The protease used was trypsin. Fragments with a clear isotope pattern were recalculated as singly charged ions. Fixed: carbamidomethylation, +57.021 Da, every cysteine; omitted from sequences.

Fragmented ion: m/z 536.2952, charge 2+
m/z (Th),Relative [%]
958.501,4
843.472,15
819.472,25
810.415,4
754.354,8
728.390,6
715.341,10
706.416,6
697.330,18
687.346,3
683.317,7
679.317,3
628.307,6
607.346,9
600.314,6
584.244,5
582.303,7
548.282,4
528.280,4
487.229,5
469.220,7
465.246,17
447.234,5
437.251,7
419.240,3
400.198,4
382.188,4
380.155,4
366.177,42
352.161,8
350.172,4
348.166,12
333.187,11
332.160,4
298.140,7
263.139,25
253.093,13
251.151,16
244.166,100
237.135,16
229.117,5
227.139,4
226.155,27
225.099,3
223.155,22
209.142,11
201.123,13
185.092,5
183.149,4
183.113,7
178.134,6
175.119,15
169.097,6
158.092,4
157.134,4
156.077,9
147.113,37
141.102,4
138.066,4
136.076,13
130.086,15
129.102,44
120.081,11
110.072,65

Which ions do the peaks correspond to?
- 147.113: y1 +K
- 244.166: y2 +P
- 843.472: y7
- 958.501: y8 +D
- 229.117: b2 +LD
- 715.341: b6
- 129.102: y1-18
- 130.086: y1-17
- 226.155: y2-18
- 227.139: y2-17
- 697.330: b6-18
- 810.415: b7-18
- 201.123: a2
- 687.346: a6
- 487.229: FTHT internal
- 110.072: immonium H
- 120.081: immonium F

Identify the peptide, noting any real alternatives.
#1 LDFTHTLPK (highly likely, 95%)

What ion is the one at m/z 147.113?
The m/z 147.113 peak is y1, meaning the last residue (K), charge 1+.

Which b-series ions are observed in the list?
b2 and b6.